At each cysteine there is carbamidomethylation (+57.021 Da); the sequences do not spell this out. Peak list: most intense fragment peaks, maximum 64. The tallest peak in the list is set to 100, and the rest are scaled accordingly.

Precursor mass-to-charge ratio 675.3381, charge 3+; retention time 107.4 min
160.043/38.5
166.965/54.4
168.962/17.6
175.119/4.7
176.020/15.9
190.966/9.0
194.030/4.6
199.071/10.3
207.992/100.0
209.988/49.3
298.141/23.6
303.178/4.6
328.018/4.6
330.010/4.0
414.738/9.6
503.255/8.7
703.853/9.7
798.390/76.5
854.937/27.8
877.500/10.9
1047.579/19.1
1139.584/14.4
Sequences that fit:
1. ESVIGDQGVSHEALVAEQR 90%
Mods: none
Formula: C84H138N26O32
Monoisotopic mass: 2022.9970 Da
Mass error: -2.3 ppm
Intensity explained: 35%
Species: Pseudomonas putida
Neutral mass: 2022.992 Da
Peak labels:
160.043/38.5 [?]
166.965/54.4 [?]
168.962/17.6 [?]
175.119/4.7 [y1]
176.020/15.9 [?]
190.966/9.0 [?]
194.030/4.6 [?]
199.071/10.3 [b2-H2O]
207.992/100.0 [?]
209.988/49.3 [?]
298.141/23.6 [b3-H2O]
303.178/4.6 [y2]
328.018/4.6 [?]
330.010/4.0 [?]
414.738/9.6 [?]
503.255/8.7 [y4]
703.853/9.7 [y13-NH3++]
798.390/76.5 [y15++]
854.937/27.8 [y16++]
877.500/10.9 [?]
1047.579/19.1 [?]
1139.584/14.4 [y10]

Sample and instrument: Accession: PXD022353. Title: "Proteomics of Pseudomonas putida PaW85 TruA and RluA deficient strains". The material is from Pseudomonas putida KT2440. Sample conditions: strain: PaW85 (KT2440 isogenic); material: whole cells; genotype: wild type; medium: M9 glucose + casamino acids; time: mid-log phase. The protein sample was treated with trypsin for digestion. The experiment used LTQ Orbitrap XL as its mass spectrometer.